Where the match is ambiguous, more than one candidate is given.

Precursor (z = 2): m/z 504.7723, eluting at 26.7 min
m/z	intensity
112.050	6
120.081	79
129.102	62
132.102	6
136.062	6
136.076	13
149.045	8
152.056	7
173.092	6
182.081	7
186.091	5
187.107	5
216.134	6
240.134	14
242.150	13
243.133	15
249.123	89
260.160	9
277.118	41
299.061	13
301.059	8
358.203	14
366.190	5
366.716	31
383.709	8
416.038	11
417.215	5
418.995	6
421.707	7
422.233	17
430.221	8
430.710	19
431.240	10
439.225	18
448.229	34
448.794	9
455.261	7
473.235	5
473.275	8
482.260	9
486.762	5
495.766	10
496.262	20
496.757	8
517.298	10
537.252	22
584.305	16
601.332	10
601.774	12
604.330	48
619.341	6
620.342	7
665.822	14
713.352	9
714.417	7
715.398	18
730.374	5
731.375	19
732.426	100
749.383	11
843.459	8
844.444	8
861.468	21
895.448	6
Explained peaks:
- 120.08: imm(F)
- 132.10: y1
- 216.13: internal KS
- 242.15: y2-H2O
- 243.13: y2-NH3
- 249.12: a2
- 260.16: y2
- 277.12: b2
- 358.20: y6-NH3 2+
- 366.19: b6-H2O 2+
- 366.72: y6 2+
- 422.23: y7-H2O 2+
- 430.22: b7-H2O 2+
- 430.71: b7-NH3 2+
- 431.24: y7 2+
- 439.23: b7 2+
- 473.24: internal SKEQ
- 473.28: internal EKSK
- 495.77: precursor-H2O 2+
- 496.26: precursor-NH3 2+
- 517.30: y4
- 604.33: y5
- 620.34: b5
- 714.42: y6-H2O
- 715.40: y6-NH3
- 731.38: b6-H2O
- 732.43: y6
- 749.38: b6
- 843.46: y7-H2O
- 844.44: y7-NH3
- 861.47: y7
Best candidate: FEKSKEQL (confidence 0.99)
Mods: none; Molecular formula: C45H73N11O15; Calculated mass: 1007.5288 Da; Precursor error: +1.3 ppm; Intensity explained: 65%; Backbone bonds with an ion: 7 of 7; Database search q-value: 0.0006; Taxon: Homo sapiens; Observed mass: 1007.530 Da; Order not fixed by the main ion series: none

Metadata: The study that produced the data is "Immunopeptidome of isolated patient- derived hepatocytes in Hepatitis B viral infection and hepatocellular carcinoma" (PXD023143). Taxon: Homo sapiens. Sample conditions: extract: HLA-I bound peptides (immunoprecipitation). A protease was not used on the sample before the peptides were measured. Measured on Orbitrap Fusion Lumos (HCD).